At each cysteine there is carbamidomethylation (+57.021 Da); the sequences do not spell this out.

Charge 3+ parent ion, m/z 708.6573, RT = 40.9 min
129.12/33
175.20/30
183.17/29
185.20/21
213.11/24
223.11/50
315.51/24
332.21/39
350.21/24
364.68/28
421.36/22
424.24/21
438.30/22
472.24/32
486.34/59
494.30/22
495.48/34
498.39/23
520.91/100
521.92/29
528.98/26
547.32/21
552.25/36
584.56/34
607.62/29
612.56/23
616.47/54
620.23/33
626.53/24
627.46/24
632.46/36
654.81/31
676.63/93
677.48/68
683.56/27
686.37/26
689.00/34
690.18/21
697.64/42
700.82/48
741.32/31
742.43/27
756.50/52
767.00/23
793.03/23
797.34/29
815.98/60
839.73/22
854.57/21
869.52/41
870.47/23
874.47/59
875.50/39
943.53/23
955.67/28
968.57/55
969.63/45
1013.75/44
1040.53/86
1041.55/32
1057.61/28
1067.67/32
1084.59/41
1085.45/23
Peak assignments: 175.20 is y1; 315.51 is y9^3 or b5^2; 472.24 is y9^2; 486.34 is b8^2; 520.91 is y10^2; 547.32 is y5; 683.56 is b12-18^2; 741.32 is y7; 874.47 is b7; 943.53 is y9; 1040.53 is y10; 1041.55 is y10 M+1; 1084.59 is b9; 1085.45 is b9 M+1
Sequences that fit:
1. SCREPPFPLPSDGHDGAER (prob. 99%)
Elemental formula: C89H134N28O31S | Monoisotopic mass: 2122.9491 Da | Share of listed intensity explained: 26% | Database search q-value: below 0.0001 | Species: Toxoplasma gondii | Precursor neutral mass: 2122.950 Da

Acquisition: Biological source: Toxoplasma gondii. Digestion enzyme: trypsin. What were the spectra measured on? Orbitrap Eclipse. The fragment scans are low resolution (about ±0.5 m/z).